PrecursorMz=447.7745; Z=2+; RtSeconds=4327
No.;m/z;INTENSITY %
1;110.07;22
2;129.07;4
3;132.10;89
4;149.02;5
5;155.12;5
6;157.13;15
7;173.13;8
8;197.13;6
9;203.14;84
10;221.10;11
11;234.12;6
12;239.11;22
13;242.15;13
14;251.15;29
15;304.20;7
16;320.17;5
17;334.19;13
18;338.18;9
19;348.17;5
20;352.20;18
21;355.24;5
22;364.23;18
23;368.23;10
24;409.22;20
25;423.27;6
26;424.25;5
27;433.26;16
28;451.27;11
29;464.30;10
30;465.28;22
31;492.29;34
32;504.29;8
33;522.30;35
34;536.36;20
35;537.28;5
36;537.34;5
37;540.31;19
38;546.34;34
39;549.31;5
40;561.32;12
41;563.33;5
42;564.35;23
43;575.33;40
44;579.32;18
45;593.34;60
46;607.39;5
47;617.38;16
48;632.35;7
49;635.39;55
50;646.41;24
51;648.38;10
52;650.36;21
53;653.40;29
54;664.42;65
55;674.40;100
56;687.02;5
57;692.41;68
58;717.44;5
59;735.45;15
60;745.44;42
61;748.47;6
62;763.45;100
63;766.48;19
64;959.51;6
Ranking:
1) GAIIHTVAL (confidence 0.99)
PTMs: none
Formula: C41H71N11O11
Monoisotopic mass: 893.5335 Da
Backbone bonds with an ion: 7 of 8
Source protein: Calcium-activated chloride channel regulator 1 (CLCA1, A8K7I4)
Position in protein: 429-437
Taxon: Homo sapiens
Measured neutral mass: 893.534 Da
Order not shown by the fragments: G1-A2
Peak annotations: 132.10 (y1), 203.14 (y2), 540.31 (y5), 653.40 (y6), 766.48 (y7), 129.07 (b2), 242.15 (b3), 355.24 (b4), 492.29 (b5), 593.34 (b6), 692.41 (b7), 763.45 (b8), 522.30 (y5-18), 635.39 (y6-18), 748.47 (y7-18), 575.33 (b6-18), 674.40 (b7-18), 745.44 (b8-18), 464.30 (a5), 735.45 (a8), 221.10 (int HT-18), 239.11 (int HT), 251.15 (int IH), 320.17 (int HTV-18), 334.19 (int IHT-18), 338.18 (int HTV), 352.20 (int IHT), 364.23 (int IIH), 409.22 (int HTVA), 451.27 (int IHTV), 465.28 (int IIHT), 110.07 (Imm-H)

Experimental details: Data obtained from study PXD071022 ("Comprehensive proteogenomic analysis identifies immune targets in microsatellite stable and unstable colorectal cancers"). Sample source (organism): Homo sapiens. Recorded for this sample: material: primary tumor tissue (colon); clinical group: colorectal adenocarcinoma; extract: HLA class I peptides (W6/32 immunoprecipitation). Protease: none. Source instrument: Orbitrap Ascend.